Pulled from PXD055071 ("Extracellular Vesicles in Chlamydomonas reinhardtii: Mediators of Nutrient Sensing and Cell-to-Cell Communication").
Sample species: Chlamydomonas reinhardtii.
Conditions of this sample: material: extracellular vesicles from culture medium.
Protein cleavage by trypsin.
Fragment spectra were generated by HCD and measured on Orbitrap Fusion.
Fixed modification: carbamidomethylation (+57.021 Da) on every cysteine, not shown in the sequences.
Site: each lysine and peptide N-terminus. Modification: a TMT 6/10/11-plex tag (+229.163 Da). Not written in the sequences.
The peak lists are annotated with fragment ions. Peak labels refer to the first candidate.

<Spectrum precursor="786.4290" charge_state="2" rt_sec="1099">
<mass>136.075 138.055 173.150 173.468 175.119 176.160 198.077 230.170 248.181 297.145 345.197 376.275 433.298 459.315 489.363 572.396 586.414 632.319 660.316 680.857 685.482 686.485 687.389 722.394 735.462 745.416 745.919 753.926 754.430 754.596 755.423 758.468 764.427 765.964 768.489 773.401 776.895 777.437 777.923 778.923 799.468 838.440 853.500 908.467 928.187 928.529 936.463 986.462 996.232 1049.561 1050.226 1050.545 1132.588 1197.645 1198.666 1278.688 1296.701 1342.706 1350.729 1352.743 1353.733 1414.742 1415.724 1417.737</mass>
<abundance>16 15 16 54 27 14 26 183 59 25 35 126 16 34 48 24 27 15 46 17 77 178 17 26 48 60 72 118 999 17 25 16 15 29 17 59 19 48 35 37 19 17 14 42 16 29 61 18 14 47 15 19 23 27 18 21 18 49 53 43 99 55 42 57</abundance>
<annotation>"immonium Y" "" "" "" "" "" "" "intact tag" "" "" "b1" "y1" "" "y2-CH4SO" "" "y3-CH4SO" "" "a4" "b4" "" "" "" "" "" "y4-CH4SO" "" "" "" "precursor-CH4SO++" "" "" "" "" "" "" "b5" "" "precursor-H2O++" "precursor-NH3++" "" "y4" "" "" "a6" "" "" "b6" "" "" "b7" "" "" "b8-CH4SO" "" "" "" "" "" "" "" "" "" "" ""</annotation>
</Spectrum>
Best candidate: DNNSIYLM[Oxidation]K [fairly high, 90%]
Mods: oxidation on M8
Protein: BRO1 domain-containing protein (CHLRE_01g004350v5, A0A2K3E4X9)
Location: 320-328
Taxon: Chlamydomonas reinhardtii
Order taken from the database: N2-S4